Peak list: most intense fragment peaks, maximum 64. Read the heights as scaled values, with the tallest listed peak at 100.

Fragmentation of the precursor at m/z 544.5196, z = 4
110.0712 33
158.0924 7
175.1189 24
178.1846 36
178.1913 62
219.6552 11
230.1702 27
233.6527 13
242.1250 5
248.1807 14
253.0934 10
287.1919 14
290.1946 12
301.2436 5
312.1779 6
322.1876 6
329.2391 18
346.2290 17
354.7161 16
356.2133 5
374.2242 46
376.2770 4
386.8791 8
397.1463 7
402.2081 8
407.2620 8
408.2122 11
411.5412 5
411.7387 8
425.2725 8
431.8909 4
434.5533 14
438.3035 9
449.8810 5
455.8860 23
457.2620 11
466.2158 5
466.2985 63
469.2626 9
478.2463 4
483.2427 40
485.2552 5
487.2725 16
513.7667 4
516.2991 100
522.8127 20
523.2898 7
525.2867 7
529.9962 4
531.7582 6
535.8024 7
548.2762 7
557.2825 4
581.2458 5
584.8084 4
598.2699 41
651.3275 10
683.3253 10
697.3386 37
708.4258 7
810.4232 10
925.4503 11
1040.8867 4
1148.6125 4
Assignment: [+229.1629]-VHLENM[+15.9949]GSHDIVDGNHR
Assignment confidence: secure
Formula: C87[13C]4H144N29[15N]O30S; Calculated mass: 2174.0490 Da; Explained intensity: 50%; Bond coverage: 15 of 16; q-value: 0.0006; Measured neutral mass: 2174.049 Da
Assigned peaks: b2 at 466.2985, y5 at 598.2699, y4 at 483.2427, y6 at 697.3386, immonium H at 110.0712, tag ion at 230.1702, y1 at 175.1189, b10^3 at 455.8860, b1 at 329.2391, b4^2 at 354.7161, b2^2 at 233.6527, b3^2 at 290.1946, y8 at 925.4503, y3-18 at 408.2122, HD internal at 253.0934, b10^2 at 683.3253, y7 at 810.4232, a2 at 438.3035, b5^2 at 411.7387, GSHD internal at 397.1463, b8-18^2 at 548.2762, b4 at 708.4258, y1-17 at 158.0924, y9^2 at 531.7582, y2 at 312.1779, y5-17 at 581.2458, b6^2 at 485.2552, y4^2 at 242.1250, y4-17 at 466.2158, a1 at 301.2436, b7^2 at 513.7667, b8^2 at 557.2825

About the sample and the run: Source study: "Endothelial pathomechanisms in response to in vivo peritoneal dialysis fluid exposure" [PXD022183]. Origin (species): Homo sapiens. Enzyme used for proteolysis: trypsin. Fragmentation was carried out by HCD, with Q Exactive as the instrument.